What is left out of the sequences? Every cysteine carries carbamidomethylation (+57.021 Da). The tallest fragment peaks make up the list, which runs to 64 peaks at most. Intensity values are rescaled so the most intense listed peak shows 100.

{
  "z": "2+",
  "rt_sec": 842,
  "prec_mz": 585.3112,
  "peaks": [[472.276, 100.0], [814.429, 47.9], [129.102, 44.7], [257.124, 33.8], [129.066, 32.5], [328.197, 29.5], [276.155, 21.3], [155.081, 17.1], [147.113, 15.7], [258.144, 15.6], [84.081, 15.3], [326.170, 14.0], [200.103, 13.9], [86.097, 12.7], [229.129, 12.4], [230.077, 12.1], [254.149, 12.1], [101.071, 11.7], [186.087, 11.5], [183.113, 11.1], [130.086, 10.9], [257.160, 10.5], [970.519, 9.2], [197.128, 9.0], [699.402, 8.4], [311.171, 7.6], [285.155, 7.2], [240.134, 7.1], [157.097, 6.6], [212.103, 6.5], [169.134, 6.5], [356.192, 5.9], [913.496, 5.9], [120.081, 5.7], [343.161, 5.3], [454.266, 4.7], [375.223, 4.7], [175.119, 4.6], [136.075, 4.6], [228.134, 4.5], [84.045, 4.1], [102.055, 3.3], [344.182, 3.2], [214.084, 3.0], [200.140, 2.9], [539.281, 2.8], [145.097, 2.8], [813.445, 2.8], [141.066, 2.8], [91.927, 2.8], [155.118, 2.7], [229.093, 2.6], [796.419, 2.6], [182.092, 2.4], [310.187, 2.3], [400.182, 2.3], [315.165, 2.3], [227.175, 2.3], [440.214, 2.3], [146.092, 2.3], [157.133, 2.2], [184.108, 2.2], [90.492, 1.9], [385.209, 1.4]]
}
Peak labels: y1 +K at 147.113, y2 +E at 276.155, y3 +V at 375.223, y4 +P at 472.276, y6 +NI at 699.402, y7 +N(+0.98) at 814.429, y8 +V at 913.496, y9 +G at 970.519, b2 +AG at 129.066, b3 +A at 200.103, b4 +G at 257.124, b5 +V at 356.192, y1-H2O at 129.102, y1-NH3 at 130.086, y2-H2O at 258.144, y4-H2O at 454.266, y7-H2O at 796.419, b3-H2O at 182.092, a2 at 101.071, a4 at 229.129, a5 at 328.197, GV internal at 157.097, PV-CO internal at 169.134, GAG internal at 186.087, PV internal at 197.128, NI-CO internal at 200.140, NI internal at 228.134, N(+0.98)N internal at 230.077, GAGV internal at 285.155, PVE internal at 326.170, N(+0.98)NI internal at 343.161, N(+0.98)NIP internal at 440.214, imm(E-H2O) at 84.045, imm(K-NH3) at 84.081, imm(L/I) at 86.097, imm(E) at 102.055
Sequence: AGAGVN(+0.98)NIPVEK [0.95]
Modified residues: deamidation on N6
Molecular formula: C50H84N14O18
Theoretical neutral mass: 1168.6088 Da
Precursor error: -0.8 ppm
Intensity explained: 81%
Protein: D-3-phosphoglycerate dehydrogenase (Cthe_3035, A3DJV2)
Residues: 57-68
Taxon: Acetivibrio thermocellus
Residues the ladder does not order: A1-G2, N7-I8

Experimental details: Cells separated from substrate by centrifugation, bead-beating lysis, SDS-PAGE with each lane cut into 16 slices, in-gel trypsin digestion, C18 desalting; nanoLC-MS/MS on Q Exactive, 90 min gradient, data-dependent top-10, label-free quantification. Conditions of this sample: organism: SEM1b microbial consortium (Ruminiclostridium thermocellum, Coprothermobacter proteolyticus, Methanothermobacter thermautotrophicus and others); material: cells from culture; medium: spruce cellulose medium; time: 13 h. Peptides were generated by digestion with trypsin. Fragmentation: HCD; instrument: Q Exactive.